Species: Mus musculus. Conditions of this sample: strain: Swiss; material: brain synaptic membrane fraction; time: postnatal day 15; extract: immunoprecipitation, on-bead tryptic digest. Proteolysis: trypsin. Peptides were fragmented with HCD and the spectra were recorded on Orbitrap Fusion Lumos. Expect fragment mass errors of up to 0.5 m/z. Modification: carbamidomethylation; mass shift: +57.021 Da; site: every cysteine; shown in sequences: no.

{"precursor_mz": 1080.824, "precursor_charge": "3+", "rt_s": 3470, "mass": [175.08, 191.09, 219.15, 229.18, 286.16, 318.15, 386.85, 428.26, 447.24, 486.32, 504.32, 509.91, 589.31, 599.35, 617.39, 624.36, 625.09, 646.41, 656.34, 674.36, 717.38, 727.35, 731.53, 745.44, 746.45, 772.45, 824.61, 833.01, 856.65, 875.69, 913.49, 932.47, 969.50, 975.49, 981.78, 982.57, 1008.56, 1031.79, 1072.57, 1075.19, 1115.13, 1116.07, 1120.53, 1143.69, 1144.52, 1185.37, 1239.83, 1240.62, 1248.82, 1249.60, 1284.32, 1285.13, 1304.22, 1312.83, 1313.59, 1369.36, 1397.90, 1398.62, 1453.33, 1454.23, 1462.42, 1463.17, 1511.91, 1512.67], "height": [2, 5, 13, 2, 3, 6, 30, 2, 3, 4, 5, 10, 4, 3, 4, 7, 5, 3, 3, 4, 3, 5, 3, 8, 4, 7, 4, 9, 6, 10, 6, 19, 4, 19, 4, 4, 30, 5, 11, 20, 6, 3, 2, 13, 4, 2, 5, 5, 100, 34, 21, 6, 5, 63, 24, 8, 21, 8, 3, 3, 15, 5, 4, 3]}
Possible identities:
1) SMVEGLGAPLGHEGEEGEVDNDMDSPGSLRR [99%]
PTMs: none; Calculated monoisotopic mass: 3239.4459 Da; Explained intensity: 74%; Protein match: Rho guanine nucleotide exchange factor 26 (Arhgef26, D3YYY8); Protein positions: 278-308; Species: Mus musculus; Precursor neutral mass: 3239.450 Da
Peak assignments: y1 175.08, a2 191.09, b2 219.15, b3 318.15, y7^2 386.85, b4 447.24, b5-H2O 486.32, b5 504.32, y9^2 509.91, a6 589.31, b6-H2O 599.35, b6 617.39, y11^2 624.36, b7-H2O 656.34, b7 674.36, a8 717.38, b8-H2O 727.35, y13^2 731.53, b8 745.44, b8 13C 746.45, y7 772.45, y23^3 833.01, y25^3 875.69, y27^3 932.47, y28^3 975.49, y29^3 1008.56, p-H2O^3 1075.19, y20^2 1115.13, y21^2 1143.69, y23^2 1248.82, y24^2 1284.32, y25^2 1312.83, y26^2 1369.36, y27^2 1397.90, y28^2 1462.42, y29^2 1511.91